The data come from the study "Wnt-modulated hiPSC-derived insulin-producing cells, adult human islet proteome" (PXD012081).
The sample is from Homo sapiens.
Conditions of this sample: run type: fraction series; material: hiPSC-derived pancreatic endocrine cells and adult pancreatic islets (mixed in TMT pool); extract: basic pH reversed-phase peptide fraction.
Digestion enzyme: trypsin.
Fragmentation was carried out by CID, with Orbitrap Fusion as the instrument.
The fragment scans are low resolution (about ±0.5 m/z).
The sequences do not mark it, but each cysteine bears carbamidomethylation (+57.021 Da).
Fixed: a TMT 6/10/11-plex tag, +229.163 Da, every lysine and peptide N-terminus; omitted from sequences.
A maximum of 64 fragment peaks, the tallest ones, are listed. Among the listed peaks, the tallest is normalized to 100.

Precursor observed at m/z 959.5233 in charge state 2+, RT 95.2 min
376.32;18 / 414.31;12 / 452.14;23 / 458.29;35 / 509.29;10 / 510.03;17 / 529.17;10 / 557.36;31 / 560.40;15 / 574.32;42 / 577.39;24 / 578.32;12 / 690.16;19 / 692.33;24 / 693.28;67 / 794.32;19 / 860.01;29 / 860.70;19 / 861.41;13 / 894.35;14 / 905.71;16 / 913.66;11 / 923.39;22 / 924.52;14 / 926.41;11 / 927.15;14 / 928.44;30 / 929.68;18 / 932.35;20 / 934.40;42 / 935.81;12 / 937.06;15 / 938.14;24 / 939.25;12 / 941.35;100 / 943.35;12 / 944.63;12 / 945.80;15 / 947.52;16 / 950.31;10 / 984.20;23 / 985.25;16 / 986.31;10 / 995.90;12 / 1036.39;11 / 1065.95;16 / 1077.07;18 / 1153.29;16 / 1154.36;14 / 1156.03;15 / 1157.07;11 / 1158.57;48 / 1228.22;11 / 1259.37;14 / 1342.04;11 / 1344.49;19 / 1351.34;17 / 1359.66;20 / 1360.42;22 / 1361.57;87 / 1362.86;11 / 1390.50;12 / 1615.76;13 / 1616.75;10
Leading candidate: VEVPNTDCSLPTK
Posterior probability: 90%
Modifications: only the fixed ones
Chemical formula: C77[13C]8H142N18[15N]2O27S
Theoretical neutral mass: 1917.0283 Da
Explained intensity: 22%
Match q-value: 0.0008
Species: Homo sapiens
Order not fixed by the main ion series: V1-E2, P4-D7, C8-L10, P11-T12
Peak assignments: y10 at 1361.57, y6 at 934.40, y3 at 574.32, b2 at 458.29, b3 at 557.36, b10 at 1344.49, y1 at 376.32, prec-H2O++ at 950.31, a3 at 529.17